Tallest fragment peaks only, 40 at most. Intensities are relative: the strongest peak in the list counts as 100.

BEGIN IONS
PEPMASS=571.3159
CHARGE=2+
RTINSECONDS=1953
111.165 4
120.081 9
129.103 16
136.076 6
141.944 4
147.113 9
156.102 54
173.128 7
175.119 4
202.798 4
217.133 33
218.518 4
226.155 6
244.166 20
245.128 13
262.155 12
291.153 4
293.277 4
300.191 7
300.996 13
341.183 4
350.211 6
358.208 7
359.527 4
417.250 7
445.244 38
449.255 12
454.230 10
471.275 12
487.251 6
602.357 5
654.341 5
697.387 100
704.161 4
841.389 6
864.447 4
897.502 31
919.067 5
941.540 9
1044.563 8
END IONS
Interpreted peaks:
147.113,y1 +K
244.166,y2 +P
358.208,y3 +N
487.251,y4 +E
697.387,y6 +PI
897.502,y7 +K[Lactyl]
449.255,y7^2
1044.563,y8 +F
245.128,b2 +PF
445.244,b3 +K[Lactyl]
129.103,y1-H2O
226.155,y2-H2O
341.183,y3-NH3
217.133,a2
417.250,a3
454.230,PIEN internal
120.081,Imm-F
Hits:
  PFK[Lactyl]PIENPK	0.90
Modifications: lactylation on K3; Molecular formula: C54H84N12O15; Precursor error: -0.6 ppm; Matched intensity: 64%; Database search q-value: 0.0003; Neutral mass: 1140.617 Da; Residues whose order the peaks leave open: P4-I5

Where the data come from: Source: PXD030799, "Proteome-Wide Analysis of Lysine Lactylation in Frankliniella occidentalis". The sample material stems from Frankliniella sp. BIOUG14947-G11. Conditions of this sample: material: whole insect; extract: anti-lactyllysine immunoaffinity enrichment. Proteolytic enzyme: trypsin. MS instrument: Q Exactive HF | fragmentation: HCD.